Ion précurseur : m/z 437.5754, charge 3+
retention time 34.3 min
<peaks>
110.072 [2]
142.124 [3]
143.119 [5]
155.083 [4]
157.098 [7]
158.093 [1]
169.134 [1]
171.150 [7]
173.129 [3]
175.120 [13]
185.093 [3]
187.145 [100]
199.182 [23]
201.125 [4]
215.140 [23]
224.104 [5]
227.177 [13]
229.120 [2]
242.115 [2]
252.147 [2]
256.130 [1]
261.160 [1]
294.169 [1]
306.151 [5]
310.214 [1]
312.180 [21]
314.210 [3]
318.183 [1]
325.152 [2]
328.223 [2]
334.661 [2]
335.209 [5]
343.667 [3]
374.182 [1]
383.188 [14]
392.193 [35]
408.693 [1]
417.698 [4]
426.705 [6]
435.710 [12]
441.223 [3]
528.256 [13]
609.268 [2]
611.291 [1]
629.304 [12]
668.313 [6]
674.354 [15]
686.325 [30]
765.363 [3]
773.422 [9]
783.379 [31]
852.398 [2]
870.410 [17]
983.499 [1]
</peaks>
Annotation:
- 175.12: y1+
- 312.18: y2+
- 441.22: y3+
- 528.26: y4+
- 629.30: y5+
- 686.33: y6+
- 343.67: y6++
- 783.38: y7+
- 392.19: y7++
- 870.41: y8+
- 435.71: y8++
- 983.50: y9+
- 215.14: b2+
- 328.22: b3+
- 158.09: y1-NH3+
- 294.17: y2-H2O+
- 611.29: y5-H2O+
- 306.15: y5-H2O++
- 668.31: y6-H2O+
- 334.66: y6-H2O++
- 765.36: y7-H2O+
- 383.19: y7-H2O++
- 852.40: y8-H2O+
- 426.71: y8-H2O++
- 310.21: b3-H2O+
- 187.15: a2+
- 155.08: int. PG
- 157.10: int. SP-CO
- 173.13: int. LS-CO
- 185.09: int. SP
- 199.18: int. LL-CO
- 201.13: int. LS
- 224.10: int. SPG-H2O
- 227.18: int. LL
- 242.12: int. SPG
- 256.13: int. PGT
- 314.21: int. LLS
- 609.27: int. PGTSEH
- 110.07: immonium H
First choice: TLLLSPGTSEHR
Estimated confidence: 99%
Lower-ranked matches: none found
Chemical formula: C56H95N17O19; Explained intensity: 88%; Taxon: Homo sapiens; Precursor neutral mass: 1309.704 Da; Order taken from the database: T1-L2

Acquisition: The analysed material came from Homo sapiens. Protein digestion was performed with trypsin. Fragmentation | HCD.